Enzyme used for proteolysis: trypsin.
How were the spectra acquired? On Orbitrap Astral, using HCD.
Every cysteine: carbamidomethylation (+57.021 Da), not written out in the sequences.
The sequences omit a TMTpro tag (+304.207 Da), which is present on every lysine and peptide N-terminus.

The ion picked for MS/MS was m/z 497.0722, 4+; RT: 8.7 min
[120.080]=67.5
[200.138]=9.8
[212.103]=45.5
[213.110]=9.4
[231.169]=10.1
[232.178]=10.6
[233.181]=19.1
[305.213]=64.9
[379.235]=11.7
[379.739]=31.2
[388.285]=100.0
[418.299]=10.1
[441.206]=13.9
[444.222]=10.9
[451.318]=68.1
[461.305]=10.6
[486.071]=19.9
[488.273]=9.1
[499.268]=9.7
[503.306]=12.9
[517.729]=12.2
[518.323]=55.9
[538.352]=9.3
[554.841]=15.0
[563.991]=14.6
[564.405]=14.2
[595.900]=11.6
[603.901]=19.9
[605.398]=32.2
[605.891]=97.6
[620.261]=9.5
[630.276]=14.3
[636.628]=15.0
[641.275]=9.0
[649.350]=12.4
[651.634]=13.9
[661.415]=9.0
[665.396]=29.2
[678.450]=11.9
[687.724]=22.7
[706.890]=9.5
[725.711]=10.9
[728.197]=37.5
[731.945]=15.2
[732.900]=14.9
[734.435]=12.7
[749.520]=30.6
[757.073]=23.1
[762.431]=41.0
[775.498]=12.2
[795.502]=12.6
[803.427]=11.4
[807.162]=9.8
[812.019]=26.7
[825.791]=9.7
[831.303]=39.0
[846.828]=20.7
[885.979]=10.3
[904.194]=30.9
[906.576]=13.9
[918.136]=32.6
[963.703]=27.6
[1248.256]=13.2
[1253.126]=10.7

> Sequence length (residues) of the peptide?
9 residues.

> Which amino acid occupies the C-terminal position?
The residue is lysine (K).

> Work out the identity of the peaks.
y1 +K 451.318; y2 +L 564.405; y3 +N 678.450; y4 +P 775.498; b2 +VN 518.323; b3 +F 665.396; b5²⁺ +LK 605.891; y3-NH3 661.415; y4-NH3²⁺ 379.739; y5-NH3²⁺ 595.900; imm(F) 120.080; intact tag 305.213

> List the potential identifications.
VNFLKPNLK, probability 99%

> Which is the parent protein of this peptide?
Phosphatidylinositide phosphatase SAC2 (INPP5F, Q9Y2H2), residues 813 to 821.

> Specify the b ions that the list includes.
b2, b3 and b5.